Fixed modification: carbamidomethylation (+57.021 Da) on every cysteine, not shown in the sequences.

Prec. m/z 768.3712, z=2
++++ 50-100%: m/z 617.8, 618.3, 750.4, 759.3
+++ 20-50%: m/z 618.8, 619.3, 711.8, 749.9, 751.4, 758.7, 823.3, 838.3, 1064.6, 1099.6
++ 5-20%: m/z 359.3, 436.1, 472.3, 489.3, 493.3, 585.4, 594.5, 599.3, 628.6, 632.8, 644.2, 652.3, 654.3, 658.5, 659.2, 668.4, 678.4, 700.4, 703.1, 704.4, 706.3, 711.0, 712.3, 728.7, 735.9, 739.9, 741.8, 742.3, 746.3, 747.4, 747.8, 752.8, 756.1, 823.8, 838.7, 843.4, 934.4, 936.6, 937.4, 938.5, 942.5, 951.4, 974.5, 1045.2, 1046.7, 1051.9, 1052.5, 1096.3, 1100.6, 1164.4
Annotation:
- y4, 493.3
- y5, 594.5
- y7, 838.3
- y8, 951.4
- y9, 1064.6
- y12++, 711.8
- b4, 472.3
- b5, 585.4
- b8, 942.5
- precursor-H2O++, 759.3
Candidates:
  LPTCLIDETSMQK, 99%
Modified residues: only the fixed ones
Chemical formula: C64H110N16O23S2
Theoretical neutral mass: 1534.7371 Da
Precursor mass error: -6.0 ppm
Cleavages seen: 6 of 12
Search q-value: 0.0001
Source protein: Proteasome subunit alpha type (AB1Y20_021481, A0AB34JLN7)
Position in protein: 52-64
Species: Prymnesium parvum
Observed mass: 1534.728 Da

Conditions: Derived from Prymnesium parvum. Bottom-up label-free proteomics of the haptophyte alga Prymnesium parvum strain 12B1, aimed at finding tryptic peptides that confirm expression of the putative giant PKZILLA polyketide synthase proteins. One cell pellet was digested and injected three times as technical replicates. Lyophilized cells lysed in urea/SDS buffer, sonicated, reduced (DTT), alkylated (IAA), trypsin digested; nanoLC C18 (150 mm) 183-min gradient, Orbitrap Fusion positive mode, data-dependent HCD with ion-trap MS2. Conditions of this sample: strain: 12B1; material: lyophilized cell pellet; extract: tryptic peptides (urea/SDS lysate). Proteins were subjected to digestion with trypsin. Spectra from Orbitrap Fusion, fragmentation method CID. Expect fragment mass errors of up to 0.5 m/z.